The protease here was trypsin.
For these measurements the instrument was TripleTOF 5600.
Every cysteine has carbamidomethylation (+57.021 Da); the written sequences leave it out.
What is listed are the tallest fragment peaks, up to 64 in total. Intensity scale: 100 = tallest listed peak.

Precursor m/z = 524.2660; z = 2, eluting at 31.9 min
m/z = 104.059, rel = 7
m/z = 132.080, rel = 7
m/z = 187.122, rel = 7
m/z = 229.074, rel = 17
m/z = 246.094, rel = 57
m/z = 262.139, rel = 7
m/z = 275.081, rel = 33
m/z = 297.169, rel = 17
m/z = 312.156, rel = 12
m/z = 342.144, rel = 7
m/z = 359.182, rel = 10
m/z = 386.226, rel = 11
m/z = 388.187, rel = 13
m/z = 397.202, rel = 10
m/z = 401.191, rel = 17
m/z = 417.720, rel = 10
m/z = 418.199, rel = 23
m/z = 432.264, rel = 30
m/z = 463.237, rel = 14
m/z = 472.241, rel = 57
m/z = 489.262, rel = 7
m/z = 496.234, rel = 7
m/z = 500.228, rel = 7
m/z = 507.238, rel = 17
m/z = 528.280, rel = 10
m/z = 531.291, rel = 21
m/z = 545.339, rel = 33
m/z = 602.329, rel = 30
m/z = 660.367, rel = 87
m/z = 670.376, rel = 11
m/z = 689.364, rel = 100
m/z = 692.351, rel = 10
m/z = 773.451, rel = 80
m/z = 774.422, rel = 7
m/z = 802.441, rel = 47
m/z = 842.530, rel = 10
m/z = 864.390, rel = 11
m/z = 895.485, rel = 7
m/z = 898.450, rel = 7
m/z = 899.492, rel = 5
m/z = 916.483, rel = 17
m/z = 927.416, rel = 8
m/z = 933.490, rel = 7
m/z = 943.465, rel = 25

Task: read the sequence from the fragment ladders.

Given a precursor m/z of 524.2660 and a charge of 2+, the neutral mass equals 1046.517 Da.

Start at 19.018 (water plus a proton) and follow the y series from the C-terminus:
y ion 418.199: +399.181 = a gap that this step does not resolve
y ion 531.291: +113.092 = L/I
y ion 602.329: +71.038 = A
y ion 689.364: +87.035 = S
y ion 802.441: +113.077 = L/I
y ion 916.483: +114.042 = N
Taking the last y ion from MH+ leaves 131.04 = M

b ions in order from the N-terminus, measured from a proton (1.007):
b2 246.094: +245.087 = possibly M + N (order not shown)
b3 359.182: +113.088 = L/I

Sequence with mass gaps: MNLSAL<399.181>. Any L could be I.

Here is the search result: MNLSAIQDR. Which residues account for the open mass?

Gap 399.181 -> QDR (399.187)
Its calculated mass is 1046.518 Da, and the precursor gives 1046.517.

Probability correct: 0.99
What each peak is:
m/z 246.094: b_2
m/z 342.144: b_3-17
m/z 359.182: b_3
m/z 418.199: y_3
m/z 500.228: b_5-17
m/z 531.291: y_4
m/z 602.329: y_5
m/z 689.364: y_6
m/z 802.441: y_7
m/z 916.483: y_8